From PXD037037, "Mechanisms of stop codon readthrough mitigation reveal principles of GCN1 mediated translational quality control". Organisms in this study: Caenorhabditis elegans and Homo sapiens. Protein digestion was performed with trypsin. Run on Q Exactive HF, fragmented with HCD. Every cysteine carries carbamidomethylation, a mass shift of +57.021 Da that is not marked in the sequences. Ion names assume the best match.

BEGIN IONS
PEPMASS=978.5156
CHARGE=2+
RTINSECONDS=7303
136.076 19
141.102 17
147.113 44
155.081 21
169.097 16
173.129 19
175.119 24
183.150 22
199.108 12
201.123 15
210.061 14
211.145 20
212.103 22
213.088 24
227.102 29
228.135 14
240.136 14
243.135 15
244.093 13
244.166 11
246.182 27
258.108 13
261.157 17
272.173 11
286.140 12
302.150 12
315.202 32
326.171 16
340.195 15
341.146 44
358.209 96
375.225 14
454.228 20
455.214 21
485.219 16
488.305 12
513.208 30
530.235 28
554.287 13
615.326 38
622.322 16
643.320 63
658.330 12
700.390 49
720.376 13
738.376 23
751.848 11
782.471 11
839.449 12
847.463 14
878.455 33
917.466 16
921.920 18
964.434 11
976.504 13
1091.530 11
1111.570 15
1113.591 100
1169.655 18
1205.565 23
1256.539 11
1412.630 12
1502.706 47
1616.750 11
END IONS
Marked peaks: y1 at 147.113, a2 at 173.129, b2 at 201.123, y2 at 261.157, internal PGF at 302.150, y3 at 358.209, internal PGFGGN at 530.235, y19²⁺ at 878.455, y10 at 917.466, y12 at 1113.591
Top candidate: SIPGFGGNIPVGTGASSVPNK
How sure: 90%
PTMs: none
Chemical formula: C86H138N24O28
Precursor error: +2.8 ppm
Explained intensity: 26%
Bonds covered: 6 of 20
Observed mass: 1955.017 Da